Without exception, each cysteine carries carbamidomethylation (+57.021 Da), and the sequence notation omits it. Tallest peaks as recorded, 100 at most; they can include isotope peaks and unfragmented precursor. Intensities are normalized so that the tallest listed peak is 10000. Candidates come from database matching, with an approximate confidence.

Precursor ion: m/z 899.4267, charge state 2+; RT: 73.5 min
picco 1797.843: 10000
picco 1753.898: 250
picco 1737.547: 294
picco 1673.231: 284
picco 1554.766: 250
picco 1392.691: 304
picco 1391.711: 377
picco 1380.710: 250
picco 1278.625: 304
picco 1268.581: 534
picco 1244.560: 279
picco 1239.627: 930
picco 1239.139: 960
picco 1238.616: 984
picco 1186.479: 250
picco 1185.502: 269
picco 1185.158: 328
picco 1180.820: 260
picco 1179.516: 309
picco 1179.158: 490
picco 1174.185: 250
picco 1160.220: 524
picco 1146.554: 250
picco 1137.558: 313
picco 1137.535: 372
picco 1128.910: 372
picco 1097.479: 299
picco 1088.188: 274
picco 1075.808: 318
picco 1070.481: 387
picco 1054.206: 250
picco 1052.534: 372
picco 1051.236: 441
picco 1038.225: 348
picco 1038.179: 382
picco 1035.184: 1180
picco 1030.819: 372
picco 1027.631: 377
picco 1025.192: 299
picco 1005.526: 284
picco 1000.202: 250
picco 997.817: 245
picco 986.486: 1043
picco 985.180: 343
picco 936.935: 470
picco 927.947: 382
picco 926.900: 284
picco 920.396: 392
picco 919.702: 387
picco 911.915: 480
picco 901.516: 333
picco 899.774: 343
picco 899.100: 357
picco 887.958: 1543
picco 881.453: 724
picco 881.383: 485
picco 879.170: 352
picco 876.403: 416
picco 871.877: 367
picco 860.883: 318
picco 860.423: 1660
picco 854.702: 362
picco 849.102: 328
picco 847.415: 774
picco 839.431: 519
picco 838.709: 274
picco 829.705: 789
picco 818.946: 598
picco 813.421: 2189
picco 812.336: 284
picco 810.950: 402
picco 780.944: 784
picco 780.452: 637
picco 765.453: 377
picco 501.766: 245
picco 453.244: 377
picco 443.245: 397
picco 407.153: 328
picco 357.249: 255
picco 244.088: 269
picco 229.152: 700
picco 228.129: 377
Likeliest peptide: NEYAEWEISLMDGIK [weak]
Measured neutral mass: 1796.839 Da
Identified fragments: 1005.526 -> y9; 1391.711 -> y12; 1554.766 -> y13; 244.088 -> b2; 407.153 -> b3; 1797.843 -> parent

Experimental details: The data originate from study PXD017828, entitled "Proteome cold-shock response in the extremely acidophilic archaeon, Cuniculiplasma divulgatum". The sample comes from Cuniculiplasma divulgatum. Sample details: strain: S5 (JCM 30642T); material: cells; medium: modified DSMZ medium 88. The digesting enzyme was trypsin.